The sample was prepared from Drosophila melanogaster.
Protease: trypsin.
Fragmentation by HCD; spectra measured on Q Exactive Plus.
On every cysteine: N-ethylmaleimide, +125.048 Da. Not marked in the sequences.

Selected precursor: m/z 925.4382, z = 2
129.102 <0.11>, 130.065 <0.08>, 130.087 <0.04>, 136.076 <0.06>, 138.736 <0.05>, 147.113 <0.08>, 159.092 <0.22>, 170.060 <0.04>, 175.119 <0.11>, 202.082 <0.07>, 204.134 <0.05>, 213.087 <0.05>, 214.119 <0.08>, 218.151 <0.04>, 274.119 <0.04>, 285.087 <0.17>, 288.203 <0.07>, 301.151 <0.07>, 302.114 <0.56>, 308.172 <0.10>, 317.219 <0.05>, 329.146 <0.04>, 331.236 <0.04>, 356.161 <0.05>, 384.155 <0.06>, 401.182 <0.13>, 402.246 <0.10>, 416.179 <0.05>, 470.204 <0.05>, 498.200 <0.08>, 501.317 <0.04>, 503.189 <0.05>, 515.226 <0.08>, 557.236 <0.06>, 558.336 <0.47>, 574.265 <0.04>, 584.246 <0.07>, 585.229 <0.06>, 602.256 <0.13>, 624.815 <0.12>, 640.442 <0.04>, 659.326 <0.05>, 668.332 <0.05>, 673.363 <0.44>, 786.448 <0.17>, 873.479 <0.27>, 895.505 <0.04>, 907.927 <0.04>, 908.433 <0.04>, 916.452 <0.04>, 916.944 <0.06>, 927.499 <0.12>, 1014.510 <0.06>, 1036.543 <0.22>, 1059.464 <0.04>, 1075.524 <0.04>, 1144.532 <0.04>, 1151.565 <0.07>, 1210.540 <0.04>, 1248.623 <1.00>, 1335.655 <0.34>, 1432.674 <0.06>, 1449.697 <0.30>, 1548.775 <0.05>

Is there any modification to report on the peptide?
Reportable modification: yes; deamidation on N11.

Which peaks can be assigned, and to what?
136.076 [imm(Y)], 159.092 [imm(W)], 175.119 [y1], 202.082 [internal NS], 213.087 [internal PD], 214.119 [internal VN], 274.119 [a2], 288.203 [y2], 301.151 [internal VNS], 302.114 [b2], 329.146 [internal DVN], 401.182 [b3], 402.246 [y3], 416.179 [internal DVNS], 498.200 [b4-NH3], 501.317 [y4], 515.226 [b4], 558.336 [y5], 574.265 [a5], 584.246 [b5-H2O], 585.229 [b5-NH3], 602.256 [b5], 624.815 [y11++], 659.326 [y12-H2O++], 668.332 [y12++], 673.363 [y6], 786.448 [y7], 873.479 [y8], 1036.543 [y9], 1151.565 [y10], 1248.623 [y11], 1335.655 [y12], 1432.674 [y13-NH3], 1449.697 [y13], 1548.775 [y14]

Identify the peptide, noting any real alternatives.
1. WDVNSPDYSLN(deam)GVNLR (almost certain)